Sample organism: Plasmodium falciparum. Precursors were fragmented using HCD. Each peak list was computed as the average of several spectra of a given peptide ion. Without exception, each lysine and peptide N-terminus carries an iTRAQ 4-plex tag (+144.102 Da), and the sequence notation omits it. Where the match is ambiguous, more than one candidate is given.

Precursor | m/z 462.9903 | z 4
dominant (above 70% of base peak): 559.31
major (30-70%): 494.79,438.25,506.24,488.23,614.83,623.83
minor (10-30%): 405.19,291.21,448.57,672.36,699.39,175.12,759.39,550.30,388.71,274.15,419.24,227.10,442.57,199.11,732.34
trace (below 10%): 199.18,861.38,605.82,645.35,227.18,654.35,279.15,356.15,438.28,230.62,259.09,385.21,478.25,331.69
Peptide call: EMTPEEIVNSRPFR
Confidence in the match: high
Could also be: none
Modifications: only the fixed ones | Theoretical neutral mass: 1847.9322 Da | Backbone bonds with an ion: 11 of 13 | Order not fixed by the main ion series: S10-R11, P12-F13
Peak labels: 559.31 (y9^2); 494.79 (y8^2); 438.25 (y7^2); 506.24 (b3); 488.23 (b3-H2O); 614.83 (y10-H2O^2); 623.83 (y10^2); 405.19 (b2); 448.57 (y11^3); 672.36 (y11^2); 175.12 (y1); 759.39 (y6-NH3); 550.30 (y9-H2O^2); 388.71 (y6^2); 274.15 (b1); 419.24 (y3); 227.10 (int. PE); 199.11 (int. TP); 732.34 (b5); 861.38 (b6); 645.35 (y5-NH3); 356.15 (int. PEE); 259.09 (int. EE); 478.25 (a3); 331.69 (y5^2)